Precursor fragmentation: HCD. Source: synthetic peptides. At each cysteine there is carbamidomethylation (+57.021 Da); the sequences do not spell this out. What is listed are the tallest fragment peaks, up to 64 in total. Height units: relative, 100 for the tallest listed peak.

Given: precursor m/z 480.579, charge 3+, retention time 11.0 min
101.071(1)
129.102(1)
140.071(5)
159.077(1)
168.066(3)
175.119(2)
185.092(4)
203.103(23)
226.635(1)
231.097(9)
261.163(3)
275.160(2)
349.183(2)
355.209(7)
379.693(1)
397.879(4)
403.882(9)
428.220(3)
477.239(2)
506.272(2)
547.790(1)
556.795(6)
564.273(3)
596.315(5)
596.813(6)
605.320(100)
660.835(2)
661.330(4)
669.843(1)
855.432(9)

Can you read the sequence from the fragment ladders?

The precursor at m/z 480.579 with charge 3+ has a neutral mass of 1438.715 Da.

Reading the y ions from the C-terminus, with water plus a proton (19.018) as the start:
y1 175.119: +156.101 = R
y3 349.183: +174.064 = perhaps S + S
y4 477.239: +128.056 = Q
y5 564.273: +87.034 = S
y6 661.330: +97.057 = P
y8 855.432: +194.102 = perhaps P + P
Intact peptide (MH+) less the final y ion: 584.29 = a gap, not read here

What the steps support is [gap 584.29][gap 194.102]PSQ[gap 174.064]R; they leave the rest open.

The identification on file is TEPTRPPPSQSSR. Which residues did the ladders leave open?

584.29: TEPTR, 584.292 by calculation
194.102: PP, 194.106 by calculation
174.064: SS, 174.064 by calculation
Calculated mass 1438.716 Da; observed 1438.715 Da.

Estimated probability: 99%
Fragment ions: 175.119 y1, 349.183 y3, 477.239 y4, 564.273 y5, 661.330 y6, 379.693 y7^2, 855.432 y8, 428.220 y8^2, 506.272 y9^2, 556.795 y10^2, 605.320 y11^2, 403.882 y11^3, 669.843 y12^2, 231.097 b2, 547.790 y10-H2O^2, 596.315 y11-H2O^2, 596.813 y11-NH3^2, 660.835 y12-H2O^2, 203.103 a2, 185.092 int. PS, 355.209 int. PTR, 101.071 immonium Q